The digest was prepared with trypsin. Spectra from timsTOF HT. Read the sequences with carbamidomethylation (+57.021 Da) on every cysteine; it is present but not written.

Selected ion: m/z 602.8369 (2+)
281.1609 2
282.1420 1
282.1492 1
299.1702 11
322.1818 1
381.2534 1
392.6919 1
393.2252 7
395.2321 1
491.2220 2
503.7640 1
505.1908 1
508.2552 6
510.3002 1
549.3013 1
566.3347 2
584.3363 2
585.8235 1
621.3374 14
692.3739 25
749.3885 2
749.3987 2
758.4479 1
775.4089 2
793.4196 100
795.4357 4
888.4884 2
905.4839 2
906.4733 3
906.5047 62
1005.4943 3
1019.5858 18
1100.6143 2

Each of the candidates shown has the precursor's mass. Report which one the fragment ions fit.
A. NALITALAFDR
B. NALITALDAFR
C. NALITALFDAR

NALITALDAFR, candidate B.

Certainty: 0.99
Fragment assignments: b3-18 = 281.1609; b3-17 = 282.1420; b3 = 299.1702; y2 = 322.1818; y3 = 393.2252; b4-17 = 395.2321; y4-17 = 491.2220; y4 = 508.2552; y9^2 = 510.3002; b6-18 = 566.3347; b6 = 584.3363; y5 = 621.3374; y6 = 692.3739; y7-18 = 775.4089; y7 = 793.4196; b8-17 = 795.4357; y8-18 = 888.4884; y8 = 906.5047; y9 = 1019.5858